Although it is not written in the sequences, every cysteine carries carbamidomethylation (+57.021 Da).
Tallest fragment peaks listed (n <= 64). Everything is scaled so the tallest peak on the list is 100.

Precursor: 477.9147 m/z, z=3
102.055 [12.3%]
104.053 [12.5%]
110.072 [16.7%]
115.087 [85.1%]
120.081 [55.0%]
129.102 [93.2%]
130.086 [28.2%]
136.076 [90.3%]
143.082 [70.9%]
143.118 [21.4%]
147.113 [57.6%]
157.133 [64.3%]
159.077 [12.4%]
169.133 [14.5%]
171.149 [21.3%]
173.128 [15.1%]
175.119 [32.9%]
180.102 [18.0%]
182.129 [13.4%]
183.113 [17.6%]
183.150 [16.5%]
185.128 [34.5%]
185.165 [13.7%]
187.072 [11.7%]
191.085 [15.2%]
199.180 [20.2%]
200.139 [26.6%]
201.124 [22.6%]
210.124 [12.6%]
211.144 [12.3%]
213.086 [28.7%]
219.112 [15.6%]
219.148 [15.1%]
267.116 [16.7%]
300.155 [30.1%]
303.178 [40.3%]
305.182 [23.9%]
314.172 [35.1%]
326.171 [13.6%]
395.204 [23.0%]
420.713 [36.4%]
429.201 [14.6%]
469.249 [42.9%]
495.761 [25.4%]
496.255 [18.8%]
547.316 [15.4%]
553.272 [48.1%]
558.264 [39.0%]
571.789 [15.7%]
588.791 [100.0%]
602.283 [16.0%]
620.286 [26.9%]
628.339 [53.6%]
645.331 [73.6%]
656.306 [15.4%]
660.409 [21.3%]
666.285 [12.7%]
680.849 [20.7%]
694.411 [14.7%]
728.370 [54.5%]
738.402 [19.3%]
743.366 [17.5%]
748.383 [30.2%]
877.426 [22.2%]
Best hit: AAIADLEKAEDSAK 99%
Mods: none
Molecular formula: C60H102N16O24
Precursor mass error: -2.1 ppm
Share of listed intensity explained: 43%
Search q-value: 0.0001
Measured neutral mass: 1430.722 Da
Peaks accounted for:
147.113,y1
305.182,y3
620.286,y6
748.383,y7
877.426,y8
495.761,y9++
553.272,y10++
588.791,y11++
645.331,y12++
680.849,y13++
143.082,b2
129.102,y1-H2O
130.086,y1-NH3
200.139,y2-H2O
201.124,y2-NH3
602.283,y6-H2O
115.087,a2
300.155,int. IAD
429.201,int. ADLE
102.055,imm(E)

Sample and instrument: The enzyme used for digestion was trypsin.